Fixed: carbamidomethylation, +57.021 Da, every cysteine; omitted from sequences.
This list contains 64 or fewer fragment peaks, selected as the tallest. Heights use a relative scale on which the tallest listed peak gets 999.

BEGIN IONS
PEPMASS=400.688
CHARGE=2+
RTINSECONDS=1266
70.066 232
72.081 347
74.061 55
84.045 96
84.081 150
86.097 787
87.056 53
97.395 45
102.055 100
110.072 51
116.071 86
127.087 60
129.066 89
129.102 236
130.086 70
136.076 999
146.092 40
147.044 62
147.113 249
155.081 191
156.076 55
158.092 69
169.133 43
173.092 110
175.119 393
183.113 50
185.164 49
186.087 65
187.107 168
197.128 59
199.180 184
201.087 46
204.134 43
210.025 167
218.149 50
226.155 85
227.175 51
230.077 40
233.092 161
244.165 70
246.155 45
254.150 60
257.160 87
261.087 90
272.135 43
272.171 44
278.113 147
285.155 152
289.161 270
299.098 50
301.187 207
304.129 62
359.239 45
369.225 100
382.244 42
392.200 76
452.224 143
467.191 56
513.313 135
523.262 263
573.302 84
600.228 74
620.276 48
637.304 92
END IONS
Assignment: YNAYGGR
Reliability: 99%
Mods: none
Elemental formula: C35H49N11O11
Monoisotopic mass: 799.3613 Da
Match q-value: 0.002
Organism: Porites lobata
Stretches of unproven order: none
Assigned peaks:
87.056 → Imm-N
136.076 → Imm-Y
158.092 → y_1-NH3+
175.119 → y_1+
261.087 → b_2-NH3+
272.135 → y_3-NH3+
278.113 → b_2+
289.161 → y_3+
452.224 → y_4+
523.262 → y_5+
620.276 → y_6-NH3+
637.304 → y_6+

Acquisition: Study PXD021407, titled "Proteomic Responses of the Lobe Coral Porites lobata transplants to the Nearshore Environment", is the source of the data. The sample was prepared from Porites lobata. Coral host S9 fraction in 6 M urea, centrifuged to remove zooxanthellae; reduced, alkylated, trypsin-digested; nanoLC C18 (5-35% acetonitrile, 90 min) on Q Exactive, top-20 DDA, triplicate injections, QC every 5th injection. Experimental condition: material: coral fragment; extract: host S9 post-mitochondrial protein fraction, tryptic digest. Peptides were produced with trypsin as the protease. The fragmentation method was HCD, and the measurements were made on Q Exactive.